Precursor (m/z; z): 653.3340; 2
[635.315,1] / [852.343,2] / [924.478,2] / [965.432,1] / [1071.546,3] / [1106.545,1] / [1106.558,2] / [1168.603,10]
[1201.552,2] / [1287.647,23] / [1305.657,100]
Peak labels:
ion	m/z
precursor	1305.657
y(10)	1168.603
y(9)	1071.546
y(8)	924.478
Call: HPFSK[+86.0368]FGTGNK
Confidence in the match: 30%
Alternative assignments: HPFSKFGTGNK[+86.0368] (10%)
These differ only in where the modification sits.
Observed mass: 1304.653 Da

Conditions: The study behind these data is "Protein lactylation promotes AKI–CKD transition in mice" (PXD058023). Derived from Mus musculus. The sample: material: kidney. Protein cleavage by trypsin. Tandem mass spectra were obtained on timsTOF Pro. Fragment peaks have been charge-reduced to 1+ wherever their charge could be determined.